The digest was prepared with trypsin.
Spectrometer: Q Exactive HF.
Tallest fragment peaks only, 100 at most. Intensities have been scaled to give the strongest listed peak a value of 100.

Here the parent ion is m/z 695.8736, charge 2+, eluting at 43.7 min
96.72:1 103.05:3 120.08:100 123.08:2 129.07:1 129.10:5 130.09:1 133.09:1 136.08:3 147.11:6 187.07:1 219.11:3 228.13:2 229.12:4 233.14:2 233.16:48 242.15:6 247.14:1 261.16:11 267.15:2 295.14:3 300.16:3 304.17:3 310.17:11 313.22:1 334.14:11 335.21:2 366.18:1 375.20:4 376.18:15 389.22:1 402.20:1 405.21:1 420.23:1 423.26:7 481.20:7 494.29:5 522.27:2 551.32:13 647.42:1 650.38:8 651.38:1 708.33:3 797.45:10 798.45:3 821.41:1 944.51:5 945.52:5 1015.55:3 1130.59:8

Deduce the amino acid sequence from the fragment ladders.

The precursor's neutral mass is 1389.733 Da, given m/z 695.8736 and charge 2+.

The y-ion series, read from the C-terminus, with a start of 19.018 (water plus a proton):
y1 147.11: +128.09 = K
y2 310.17: +163.06 = Y
y3 423.26: +113.09 = L/I
y4 494.29: +71.03 = A
y5 551.32: +57.03 = G
y6 650.38: +99.06 = V
y7 797.45: +147.07 = F
y8 944.51: +147.06 = F
y(n) 1130.59: +186.08 = tentatively W, or A + D, or E + G, order unknown
From the last y ion to the whole peptide (MH+): 260.15 = tentatively F + L/I, order unknown

Series: b; read from: N-terminus; start: a proton (1.007):
b2 261.16: +260.15 = tentatively F + L/I, order unknown
b3 376.18: +115.02 = D

Across the two ladders, b 376.18 to the complement of y 944.51: 71.06 = A

These steps get as far as {260.15}DAFFVGALYK, leaving the gaps open. Mass does not tell L from I, so L stands for either.

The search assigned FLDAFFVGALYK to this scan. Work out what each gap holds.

The gap of 260.15 is FL, calculated 260.152.
Calculated mass 1389.733 Da; observed 1389.733 Da.

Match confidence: 99%
Explained peaks:
120.08	imm. F
233.16	a2
376.18	b3
551.32	y5
310.17	y2
334.14	int DAF
261.16	b2
797.45	y7
1130.59	y10
650.38	y6
423.26	y3
481.20	int DAFF
147.11	y1
242.15	int GAL
494.29	y4
129.10	y1-H2O
945.52	y8 iso1
944.51	y8
229.12	int LD
375.20	int FVGA
300.16	int LDA
295.14	int FF
219.11	int AF
304.17	int FVG
136.08	imm. Y
228.13	int VGA
267.15	int FF-CO
130.09	y1-NH3
247.14	int FV
366.18	int AFF
405.21	int GALY
187.07	int DA
129.07	int GA